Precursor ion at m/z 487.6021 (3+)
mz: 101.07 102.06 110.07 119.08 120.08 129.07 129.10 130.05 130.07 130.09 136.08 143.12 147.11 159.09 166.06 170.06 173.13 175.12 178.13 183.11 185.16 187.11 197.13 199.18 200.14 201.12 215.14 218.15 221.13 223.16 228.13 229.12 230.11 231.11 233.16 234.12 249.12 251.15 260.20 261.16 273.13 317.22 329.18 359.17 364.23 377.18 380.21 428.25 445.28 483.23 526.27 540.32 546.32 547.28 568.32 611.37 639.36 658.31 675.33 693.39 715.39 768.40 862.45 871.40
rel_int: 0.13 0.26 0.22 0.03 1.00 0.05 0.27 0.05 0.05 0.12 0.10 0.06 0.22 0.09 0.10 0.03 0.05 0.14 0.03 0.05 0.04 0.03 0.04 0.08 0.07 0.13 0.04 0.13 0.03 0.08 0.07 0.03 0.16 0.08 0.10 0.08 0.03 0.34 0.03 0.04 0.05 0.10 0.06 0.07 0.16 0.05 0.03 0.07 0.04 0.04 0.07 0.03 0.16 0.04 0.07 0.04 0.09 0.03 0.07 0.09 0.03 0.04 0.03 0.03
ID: IHLFGAEFTQVAK
Reliability: 99%
PTMs: none
Formula: C69H105N17O18
Error: +1.4 ppm
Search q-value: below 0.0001
Species: Homo sapiens
Precursor neutral mass: 1459.784 Da
Residues whose order the peaks leave open: I1-H2, F4-G5
Fragment matches: 147.11 [y1] | 218.15 [y2] | 317.22 [y3] | 445.28 [y4] | 546.32 [y5] | 693.39 [y6] | 251.15 [b2] | 364.23 [b3] | 568.32 [b5] | 639.36 [b6] | 768.40 [b7] | 129.10 [y1-H2O] | 130.09 [y1-NH3] | 200.14 [y2-H2O] | 201.12 [y2-NH3] | 428.25 [y4-NH3] | 223.16 [a2] | 540.32 [a5] | 611.37 [a6] | 129.07 [GA internal] | 221.13 [FT-CO internal] | 228.13 [QV internal] | 230.11 [TQ internal] | 231.11 [FT-H2O internal] | 233.16 [LF-CO internal] | 249.12 [FT internal] | 261.16 [LF internal] | 359.17 [FTQ-H2O internal] | 377.18 [FTQ internal] | 101.07 [Imm-Q] | 102.06 [Imm-E] | 110.07 [Imm-H] | 120.08 [Imm-F]

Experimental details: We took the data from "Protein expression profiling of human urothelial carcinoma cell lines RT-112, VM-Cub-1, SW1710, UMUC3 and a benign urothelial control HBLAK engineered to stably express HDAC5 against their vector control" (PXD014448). Sampled organism(s): Homo sapiens. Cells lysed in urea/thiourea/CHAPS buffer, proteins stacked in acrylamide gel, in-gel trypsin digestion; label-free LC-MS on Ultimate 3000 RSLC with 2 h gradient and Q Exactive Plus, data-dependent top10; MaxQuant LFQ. The sample: strain: SW1710; material: cultured cells; genotype: HDAC5 overexpression (lentiviral); health: urothelial carcinoma; medium: DMEM GlutaMAX with 10% fetal calf serum. Proteins were digested with trypsin. For these spectra the fragmentation method was HCD.